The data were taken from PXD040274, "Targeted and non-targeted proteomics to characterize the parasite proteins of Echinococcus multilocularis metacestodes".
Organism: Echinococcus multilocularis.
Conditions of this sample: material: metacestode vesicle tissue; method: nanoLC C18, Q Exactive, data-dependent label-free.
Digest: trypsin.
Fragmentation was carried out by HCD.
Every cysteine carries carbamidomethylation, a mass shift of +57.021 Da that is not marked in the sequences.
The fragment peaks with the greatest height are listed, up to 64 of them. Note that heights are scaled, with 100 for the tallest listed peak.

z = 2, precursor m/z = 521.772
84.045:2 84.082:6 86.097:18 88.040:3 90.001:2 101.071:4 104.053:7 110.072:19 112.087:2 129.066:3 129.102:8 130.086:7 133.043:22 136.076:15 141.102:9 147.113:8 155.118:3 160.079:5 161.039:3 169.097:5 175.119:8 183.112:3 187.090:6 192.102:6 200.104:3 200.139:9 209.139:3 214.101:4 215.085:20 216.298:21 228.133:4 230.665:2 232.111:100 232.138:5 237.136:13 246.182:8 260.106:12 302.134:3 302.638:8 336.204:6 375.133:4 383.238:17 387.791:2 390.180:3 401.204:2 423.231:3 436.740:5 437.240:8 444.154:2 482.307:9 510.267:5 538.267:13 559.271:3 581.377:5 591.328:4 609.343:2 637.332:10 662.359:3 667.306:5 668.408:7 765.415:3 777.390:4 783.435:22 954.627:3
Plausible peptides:
1) CVDSVVHVK (confidence 99%)
Theoretical neutral mass: 1041.5277 Da | Intensity explained: 54% | Bond coverage: 7 of 8 | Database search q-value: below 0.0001 | Precursor neutral mass: 1041.529 Da
Identified fragments: 84.08 -> imm(K-17) | 88.04 -> imm(D) | 110.07 -> imm(H) | 129.10 -> y1-18 | 130.09 -> y1-17 | 133.04 -> a1 | 147.11 -> y1 | 209.14 -> internal-VH-28 | 232.11 -> a2 | 237.14 -> internal-VH | 246.18 -> y2 | 260.11 -> b2 | 302.13 -> internal-VDS | 336.20 -> internal-VVH | 375.13 -> b3 | 383.24 -> y3 | 390.18 -> b7-18^2+ | 401.20 -> internal-VDSV | 444.15 -> b4-18 | 482.31 -> y4 | 581.38 -> y5 | 668.41 -> y6 | 783.44 -> y7